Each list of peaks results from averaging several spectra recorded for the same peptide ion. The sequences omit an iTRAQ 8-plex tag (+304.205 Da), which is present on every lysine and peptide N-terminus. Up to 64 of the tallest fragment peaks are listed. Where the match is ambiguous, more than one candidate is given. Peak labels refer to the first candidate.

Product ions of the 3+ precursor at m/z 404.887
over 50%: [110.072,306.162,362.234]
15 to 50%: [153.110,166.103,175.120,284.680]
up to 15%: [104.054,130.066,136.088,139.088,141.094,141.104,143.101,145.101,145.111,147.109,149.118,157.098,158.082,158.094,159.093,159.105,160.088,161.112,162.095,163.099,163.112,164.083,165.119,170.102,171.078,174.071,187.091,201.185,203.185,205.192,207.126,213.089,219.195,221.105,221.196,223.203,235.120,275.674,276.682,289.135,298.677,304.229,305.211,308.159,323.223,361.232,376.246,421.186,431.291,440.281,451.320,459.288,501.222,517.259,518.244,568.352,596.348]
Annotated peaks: {"y1": 175.120, "y2": 306.162, "y3": 421.186, "y4": 518.244, "b1": 362.234, "b2": 459.288, "b3": 596.348, "b3^2+": 298.677, "y1-NH3": 158.094, "y2-NH3": 289.135, "y4-NH3": 501.222, "a2": 431.291, "a3": 568.352, "internal PH-CO": 207.126, "internal PN[Deamidated]": 213.089, "internal PH": 235.120, "Imm-M": 104.054, "Imm-H": 110.072, "intact tag": 305.211}
Candidates, best first:
1. GPHVPN[Deamidated]MR - 0.99
Formula: C45[13C]7H85N16[15N]O14S | Protein match: Threonine--tRNA ligase (thrS, P0A8M3) | Stretches of unproven order: none

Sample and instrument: Sample species: Escherichia coli. Fragmentation was done with HCD.